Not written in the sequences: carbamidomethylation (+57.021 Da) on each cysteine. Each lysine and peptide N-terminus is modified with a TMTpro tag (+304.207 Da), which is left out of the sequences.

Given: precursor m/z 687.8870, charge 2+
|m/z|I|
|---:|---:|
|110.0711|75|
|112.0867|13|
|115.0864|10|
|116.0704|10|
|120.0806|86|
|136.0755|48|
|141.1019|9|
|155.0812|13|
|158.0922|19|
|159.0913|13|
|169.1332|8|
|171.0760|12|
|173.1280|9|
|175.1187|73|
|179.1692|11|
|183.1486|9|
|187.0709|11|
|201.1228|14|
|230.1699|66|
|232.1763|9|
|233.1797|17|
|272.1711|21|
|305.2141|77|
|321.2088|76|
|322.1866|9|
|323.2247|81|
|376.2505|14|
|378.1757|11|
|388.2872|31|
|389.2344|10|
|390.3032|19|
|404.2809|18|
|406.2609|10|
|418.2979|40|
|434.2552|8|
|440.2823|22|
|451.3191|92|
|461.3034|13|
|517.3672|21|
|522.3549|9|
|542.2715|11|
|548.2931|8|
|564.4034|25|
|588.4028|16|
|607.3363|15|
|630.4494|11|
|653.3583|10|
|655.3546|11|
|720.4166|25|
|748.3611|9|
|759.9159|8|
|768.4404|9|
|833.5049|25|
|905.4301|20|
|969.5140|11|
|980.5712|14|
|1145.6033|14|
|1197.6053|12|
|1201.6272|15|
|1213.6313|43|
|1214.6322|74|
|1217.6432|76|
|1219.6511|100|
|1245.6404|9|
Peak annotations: 112.0867: immonium R-NH3, 120.0806: immonium F, 136.0755: immonium Y, 158.0922: y1-NH3, 175.1187: y1, 305.2141: intact tag, 378.1757: y3-NH3, 406.2609: b1, 542.2715: y4, 607.3363: b3, 655.3546: y5, 720.4166: b4, 768.4404: y6, 833.5049: b5, 969.5140: y8, 980.5712: b6
Candidate: TNSILFYGR (0.99)
Modifications: only the fixed ones; Calculated mass: 1373.7628 Da; Share of listed intensity explained: 27%; Backbone bonds with an ion: 6 of 8; Neutral mass: 1373.759 Da; Residues the ladder does not order: N2-S3, Y7-G8

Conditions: Organism: Homo sapiens. The sample was digested using trypsin. Note that the data were acquired on Orbitrap Exploris 480 with HCD fragmentation.